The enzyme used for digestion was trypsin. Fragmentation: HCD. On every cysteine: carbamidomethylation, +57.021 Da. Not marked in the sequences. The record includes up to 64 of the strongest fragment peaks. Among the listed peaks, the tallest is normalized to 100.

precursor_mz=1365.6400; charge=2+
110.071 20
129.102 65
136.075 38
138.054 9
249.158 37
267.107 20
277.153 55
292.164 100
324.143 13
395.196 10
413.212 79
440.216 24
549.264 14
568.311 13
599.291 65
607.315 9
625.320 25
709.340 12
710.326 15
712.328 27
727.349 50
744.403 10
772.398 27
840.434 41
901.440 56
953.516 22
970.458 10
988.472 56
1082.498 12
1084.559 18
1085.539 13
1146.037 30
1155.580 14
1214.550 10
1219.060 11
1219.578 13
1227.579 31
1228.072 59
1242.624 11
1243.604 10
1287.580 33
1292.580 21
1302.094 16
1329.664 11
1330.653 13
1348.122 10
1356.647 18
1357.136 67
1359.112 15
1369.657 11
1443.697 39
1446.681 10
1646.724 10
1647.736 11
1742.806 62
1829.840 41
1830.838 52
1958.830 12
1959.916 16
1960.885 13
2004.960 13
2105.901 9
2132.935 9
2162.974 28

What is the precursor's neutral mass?
Computed: 2729.265 Da. Method: (m/z − 1.00728) × 2.

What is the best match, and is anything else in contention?
YIYKGFESPSDNSSAMLLQWHEK 99%

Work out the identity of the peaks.
immonium H = 110.071; y1-H2O = 129.102; immonium Y = 136.075; a2 = 249.158; internal HE = 267.107; b2 = 277.153; internal YK = 292.164; internal WH = 324.143; y3 = 413.212; b3 = 440.216; b4 = 568.311; y4 = 599.291; b5-H2O = 607.315; y5-H2O = 709.340; y5-NH3 = 710.326; y5 = 727.349; a6 = 744.403; b6 = 772.398; y6 = 840.434; b7 = 901.440; y7 = 953.516; b8-H2O = 970.458; b8 = 988.472; y8 = 1084.559; y20++ = 1146.037; b21-H2O++ = 1219.060; b21++ = 1228.072; y10 = 1242.624; b11 = 1287.580; b22++ = 1292.580; y11 = 1329.664; prec-H2O++ = 1356.647; prec-NH3++ = 1357.136; y12 = 1443.697; b15 = 1646.724; b15 M+1 = 1647.736; y15 = 1742.806; y16 = 1829.840; y16 M+1 = 1830.838; y19 = 2162.974